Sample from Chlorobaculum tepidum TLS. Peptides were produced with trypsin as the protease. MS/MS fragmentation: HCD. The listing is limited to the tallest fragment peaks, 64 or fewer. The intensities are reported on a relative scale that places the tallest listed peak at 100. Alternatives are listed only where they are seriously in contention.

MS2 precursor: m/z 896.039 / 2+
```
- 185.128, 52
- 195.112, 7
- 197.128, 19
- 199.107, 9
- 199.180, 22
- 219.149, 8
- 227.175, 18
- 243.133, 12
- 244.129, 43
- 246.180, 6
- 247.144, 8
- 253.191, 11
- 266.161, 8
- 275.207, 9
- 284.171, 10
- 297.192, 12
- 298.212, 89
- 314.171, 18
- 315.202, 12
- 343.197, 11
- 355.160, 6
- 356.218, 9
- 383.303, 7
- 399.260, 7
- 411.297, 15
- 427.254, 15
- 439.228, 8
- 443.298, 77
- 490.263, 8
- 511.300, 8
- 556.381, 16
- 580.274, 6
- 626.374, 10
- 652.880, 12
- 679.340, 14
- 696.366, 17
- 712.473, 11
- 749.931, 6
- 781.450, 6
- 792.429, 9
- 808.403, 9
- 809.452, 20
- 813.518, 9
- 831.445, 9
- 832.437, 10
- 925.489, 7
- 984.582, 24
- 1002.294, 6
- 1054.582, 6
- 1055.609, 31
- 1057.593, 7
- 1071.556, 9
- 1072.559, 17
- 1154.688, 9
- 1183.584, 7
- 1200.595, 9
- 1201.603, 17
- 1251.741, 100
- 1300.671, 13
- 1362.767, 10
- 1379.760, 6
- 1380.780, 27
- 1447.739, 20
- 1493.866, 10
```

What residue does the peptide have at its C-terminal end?
Lysine (K).

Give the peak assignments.
ion	m/z
y2 +KK	275.207
y4 +PA	443.298
y5 +I	556.381
y7 +GV	712.473
y8 +T	813.518
y10 +GN	984.582
y12 +VA	1154.688
y13 +P	1251.741
y13^2	626.374
y14 +E	1380.780
y15 +I	1493.866
b2 +AI	185.128
b3 +I	298.212
b4 +I	411.297
y14-18	1362.767
a4	383.303
internal-PV	197.128
internal-II-28	199.180
internal-II	227.175
internal-IE	243.133
internal-PAK	297.192
internal-IIE	356.218
internal-PVAGN	439.228

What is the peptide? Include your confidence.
{"AIIIEPVAGNTGVIPAKK": "confident"}

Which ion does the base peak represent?
m/z 1251.741 corresponds to y13, i.e. the last 13 residues (PVAGNTGVIPAKK), charge 1+.

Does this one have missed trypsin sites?
The peptide has 1, after K17.

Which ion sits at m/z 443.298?
m/z 443.298 corresponds to y4, i.e. the last 4 residues (PAKK), charge 1+.